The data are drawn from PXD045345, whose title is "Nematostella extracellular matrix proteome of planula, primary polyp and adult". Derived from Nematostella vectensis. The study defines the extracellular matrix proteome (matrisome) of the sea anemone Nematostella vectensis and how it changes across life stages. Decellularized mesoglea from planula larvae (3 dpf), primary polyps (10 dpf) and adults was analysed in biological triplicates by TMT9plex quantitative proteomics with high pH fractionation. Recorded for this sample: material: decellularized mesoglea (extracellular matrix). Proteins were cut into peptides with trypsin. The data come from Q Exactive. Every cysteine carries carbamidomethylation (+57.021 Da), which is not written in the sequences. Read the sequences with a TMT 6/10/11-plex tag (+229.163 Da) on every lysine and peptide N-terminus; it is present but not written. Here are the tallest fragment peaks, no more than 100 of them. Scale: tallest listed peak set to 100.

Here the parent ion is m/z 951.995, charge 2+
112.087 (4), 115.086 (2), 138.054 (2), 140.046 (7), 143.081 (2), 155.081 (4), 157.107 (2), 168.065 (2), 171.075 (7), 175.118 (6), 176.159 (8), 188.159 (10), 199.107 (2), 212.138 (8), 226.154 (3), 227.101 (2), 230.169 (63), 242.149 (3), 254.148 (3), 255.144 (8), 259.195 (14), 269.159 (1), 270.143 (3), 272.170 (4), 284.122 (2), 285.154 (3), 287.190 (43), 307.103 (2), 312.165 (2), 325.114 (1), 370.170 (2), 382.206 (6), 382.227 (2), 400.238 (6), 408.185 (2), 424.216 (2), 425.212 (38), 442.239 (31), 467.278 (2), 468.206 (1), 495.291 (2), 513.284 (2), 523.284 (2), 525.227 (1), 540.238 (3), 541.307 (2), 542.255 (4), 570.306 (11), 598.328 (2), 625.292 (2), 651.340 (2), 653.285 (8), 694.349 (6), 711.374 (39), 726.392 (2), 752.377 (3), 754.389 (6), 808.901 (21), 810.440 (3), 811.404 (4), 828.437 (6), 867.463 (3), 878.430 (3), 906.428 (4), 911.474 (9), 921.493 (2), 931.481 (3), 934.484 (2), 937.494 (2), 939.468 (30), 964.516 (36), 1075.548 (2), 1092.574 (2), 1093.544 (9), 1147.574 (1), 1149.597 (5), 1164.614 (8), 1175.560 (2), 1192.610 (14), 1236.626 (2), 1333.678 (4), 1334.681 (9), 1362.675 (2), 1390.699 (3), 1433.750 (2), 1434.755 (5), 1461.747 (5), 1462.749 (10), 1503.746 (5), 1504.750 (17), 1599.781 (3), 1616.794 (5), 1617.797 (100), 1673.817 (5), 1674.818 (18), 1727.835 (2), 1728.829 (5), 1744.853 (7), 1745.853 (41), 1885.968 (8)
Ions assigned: 112.087: imm(R-NH3), 143.081: int(P(ox)G-CO), 155.081: int(GP), 157.107: y1-H2O, 171.075: int(P(ox)G), 175.118: y1, 199.107: int(P(ox)P(ox)-CO), 227.101: int(P(ox)P(ox)), 230.169: tag ion, 254.148: int(PGV), 255.144: y2-NH3, 259.195: a1, 270.143: int(GVP(ox)), 272.170: y2, 284.122: int(P(ox)P(ox)G), 287.190: b1, 312.165: y3-NH3, 370.170: int(PSGQ), 382.206: int(QPGV), 382.227: b2-H2O, 400.238: b2, 424.216: int(PGVP(ox)G), 425.212: y4-NH3, 442.239: y4, 468.206: int(P(ox)P(ox)GPS), 513.284: b3, 523.284: int(PGVP(ox)GV), 525.227: int(P(ox)P(ox)GPSG), 540.238: int(P(ox)GPSGQ), 541.307: y5, 570.306: b4, 598.328: y6, 694.349: y7-NH3, 711.374: y7, 726.392: a6, 752.377: y16 2+, 754.389: b6, 808.901: y17 2+, 810.440: y8, 811.404: b7, 867.463: y9, 911.474: a8, 939.468: b8, 964.516: y10, 1092.574: y11, 1093.544: b10, 1149.597: y12, 1164.614: a11, 1192.610: b11, 1236.626: y13, 1333.678: y14, 1334.681: a13, 1362.675: b13, 1390.699: y15, 1433.750: a14, 1461.747: b14, 1503.746: y16, 1599.781: y17-NH3, 1616.794: y17
Sequence: GP(ox)P(ox)GPSGQPGVP(ox)GVP(ox)GPR
Confidence: fair